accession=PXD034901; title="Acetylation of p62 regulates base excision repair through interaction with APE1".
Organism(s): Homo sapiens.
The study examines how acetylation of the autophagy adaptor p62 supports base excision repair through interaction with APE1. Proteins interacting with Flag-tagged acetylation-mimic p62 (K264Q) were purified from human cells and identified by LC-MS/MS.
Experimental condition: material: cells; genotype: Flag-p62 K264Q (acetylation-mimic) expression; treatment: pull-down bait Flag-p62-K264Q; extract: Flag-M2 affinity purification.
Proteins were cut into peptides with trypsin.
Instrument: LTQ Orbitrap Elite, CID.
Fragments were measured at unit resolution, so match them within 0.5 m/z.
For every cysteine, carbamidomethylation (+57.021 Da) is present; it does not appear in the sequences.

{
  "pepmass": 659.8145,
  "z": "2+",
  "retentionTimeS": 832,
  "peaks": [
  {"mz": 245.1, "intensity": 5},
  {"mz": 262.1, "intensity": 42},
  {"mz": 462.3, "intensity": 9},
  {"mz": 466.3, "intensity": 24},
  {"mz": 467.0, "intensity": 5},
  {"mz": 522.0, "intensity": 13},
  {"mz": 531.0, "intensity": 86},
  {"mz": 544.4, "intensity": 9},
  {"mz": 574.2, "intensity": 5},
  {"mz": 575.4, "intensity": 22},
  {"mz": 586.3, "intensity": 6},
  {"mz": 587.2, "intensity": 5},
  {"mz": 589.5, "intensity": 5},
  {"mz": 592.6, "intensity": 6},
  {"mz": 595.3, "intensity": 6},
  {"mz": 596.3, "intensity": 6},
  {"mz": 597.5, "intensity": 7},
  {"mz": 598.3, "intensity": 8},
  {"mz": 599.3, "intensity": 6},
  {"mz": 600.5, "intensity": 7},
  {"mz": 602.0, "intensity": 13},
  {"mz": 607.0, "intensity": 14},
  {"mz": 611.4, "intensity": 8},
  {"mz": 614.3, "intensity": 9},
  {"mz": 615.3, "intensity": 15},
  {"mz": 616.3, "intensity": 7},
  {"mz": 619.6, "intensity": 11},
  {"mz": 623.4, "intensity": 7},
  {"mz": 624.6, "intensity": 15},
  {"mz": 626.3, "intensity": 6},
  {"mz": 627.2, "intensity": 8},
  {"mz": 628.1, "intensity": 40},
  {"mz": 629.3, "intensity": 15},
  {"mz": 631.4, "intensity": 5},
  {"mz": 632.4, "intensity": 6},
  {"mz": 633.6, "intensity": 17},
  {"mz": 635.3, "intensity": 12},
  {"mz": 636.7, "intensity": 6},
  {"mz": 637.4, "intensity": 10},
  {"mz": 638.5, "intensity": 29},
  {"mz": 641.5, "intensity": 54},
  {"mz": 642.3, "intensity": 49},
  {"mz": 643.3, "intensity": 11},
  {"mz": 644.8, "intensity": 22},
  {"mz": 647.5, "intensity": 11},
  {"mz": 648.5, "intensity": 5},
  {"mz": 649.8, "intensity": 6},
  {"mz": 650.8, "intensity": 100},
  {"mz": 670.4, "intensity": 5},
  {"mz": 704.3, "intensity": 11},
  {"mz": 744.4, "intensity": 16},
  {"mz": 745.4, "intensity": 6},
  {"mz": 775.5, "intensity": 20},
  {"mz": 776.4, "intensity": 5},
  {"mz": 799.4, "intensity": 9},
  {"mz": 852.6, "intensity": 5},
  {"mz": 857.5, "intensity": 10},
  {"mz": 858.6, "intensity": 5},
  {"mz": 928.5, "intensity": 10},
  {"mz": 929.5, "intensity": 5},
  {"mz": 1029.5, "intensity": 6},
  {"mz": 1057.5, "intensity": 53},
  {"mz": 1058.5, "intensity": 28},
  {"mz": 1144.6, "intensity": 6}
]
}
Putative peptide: [+27.9949]-TEERAELAESR
Confidence in the match: 75%
Alternative assignments: T[+27.9949]EERAELAESR (10%)
Positional isomers that this scan does not fully resolve.
Observed mass: 1317.614 Da
Fragment ions, assuming the first: 262.1 (y(2)); 462.3 (y(4)); 575.4 (y(5)); 704.3 (y(6)); 775.5 (y(7)); 466.3 (y(8)^2+); 531.0 (y(9)^2+); 595.3 (y(10)^2+); 544.4 (b(4)); 615.3 (b(5)); 744.4 (b(6)); 857.5 (b(7)); 928.5 (b(8)); 1057.5 (b(9)); 1144.6 (b(10)); 245.1 (y(2)-NH3); 522.0 (y(9)-H2O^2+); 597.5 (b(5)-H2O); 598.3 (b(5)-NH3); 1029.5 (a(9)); 650.8 (precursor-H2O^2+); 616.3 (b(5) M+1); 745.4 (b(6) M+1); 776.4 (y(7) M+1); 858.6 (b(7) M+1); 929.5 (b(8) M+1); 1058.5 (b(9) M+1)